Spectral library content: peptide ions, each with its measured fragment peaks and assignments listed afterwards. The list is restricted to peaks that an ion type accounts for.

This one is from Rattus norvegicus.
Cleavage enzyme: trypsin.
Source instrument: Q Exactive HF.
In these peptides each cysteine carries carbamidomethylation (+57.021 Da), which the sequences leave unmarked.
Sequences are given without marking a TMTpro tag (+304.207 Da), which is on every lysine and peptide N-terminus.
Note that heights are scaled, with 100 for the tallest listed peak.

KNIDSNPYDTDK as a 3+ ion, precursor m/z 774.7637
305.214	12	cleaved tag
451.320	37	y(1)
566.347	14	y(2)
667.395	38	y(3)
737.517	11	b(1)
782.422	39	y(4)
851.559	11	b(2)
936.649	9	a(3)
964.643	11	b(3)
1042.537	67	y(6)
1079.671	63	b(4)
1166.702	20	b(5)
1243.613	19	y(8)
1252.750	19	a(6)
1280.745	100	b(6)
1377.798	11	b(7)
1540.862	8	b(8)
1655.888	26	b(9)
Reliability: 0.99

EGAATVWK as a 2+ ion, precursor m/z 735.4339
305.215	56	cleaved tag
434.256	19	b(1)
451.320	100	y(1)
562.317	19	b(3)
605.358	10	a(4)
633.353	20	b(4)
637.401	15	y(2)
716.388	11	b(5)-H2O
833.470	9	b(6)
Reliability: 0.98

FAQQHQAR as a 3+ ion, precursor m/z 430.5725
110.071	63	imm(H)
120.081	27	imm(F)
158.092	9	y(1)-NH3
175.119	30	y(1)
200.103	8	AQ internal
246.156	27	y(2)
266.125	14	QH internal
305.214	18	cleaved tag
311.656	6	y(5)-NH3++
356.204	6	y(3)-H2O
357.188	11	y(3)-NH3
374.215	57	y(3)
424.288	19	a(1)
452.283	100	b(1)
494.247	10	y(4)-NH3
495.326	10	a(2)
511.274	100	y(4)
523.320	75	b(2)
622.306	29	y(5)-NH3
623.381	6	a(3)
639.333	38	y(5)
651.379	40	b(3)
750.365	19	y(6)-NH3
767.391	19	y(6)
779.438	16	b(4)
821.401	17	y(7)-NH3
838.428	43	y(7)
1289.703	10	prec
Reliability: 0.99